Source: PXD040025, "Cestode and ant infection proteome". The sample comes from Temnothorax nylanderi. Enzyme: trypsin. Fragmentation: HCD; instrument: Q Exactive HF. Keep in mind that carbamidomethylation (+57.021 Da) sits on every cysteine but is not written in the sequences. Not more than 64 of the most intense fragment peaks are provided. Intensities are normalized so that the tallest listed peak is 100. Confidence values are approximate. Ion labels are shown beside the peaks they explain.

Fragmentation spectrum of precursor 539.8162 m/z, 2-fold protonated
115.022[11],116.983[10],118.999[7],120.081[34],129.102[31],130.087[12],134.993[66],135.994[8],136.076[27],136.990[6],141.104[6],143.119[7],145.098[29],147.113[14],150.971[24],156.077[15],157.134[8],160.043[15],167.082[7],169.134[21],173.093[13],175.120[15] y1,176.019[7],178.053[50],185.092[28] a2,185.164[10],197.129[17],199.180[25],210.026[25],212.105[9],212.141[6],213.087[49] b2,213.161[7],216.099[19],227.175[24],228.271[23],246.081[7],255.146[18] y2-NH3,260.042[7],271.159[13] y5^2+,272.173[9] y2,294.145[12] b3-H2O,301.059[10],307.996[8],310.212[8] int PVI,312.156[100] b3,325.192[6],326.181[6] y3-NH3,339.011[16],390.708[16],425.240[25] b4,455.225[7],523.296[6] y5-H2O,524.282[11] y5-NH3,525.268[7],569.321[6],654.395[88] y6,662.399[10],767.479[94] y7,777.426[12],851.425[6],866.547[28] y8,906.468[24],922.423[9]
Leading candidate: DPVILPTAPR, 0.99
PTMs: none; Formula: C49H83N13O14; Theoretical neutral mass: 1077.6182 Da; Error: -0.4 ppm; Matched intensity: 41%; Bond coverage: 6 of 9; Measured neutral mass: 1077.618 Da; Stretches of unproven order: D1-P2, P6-A8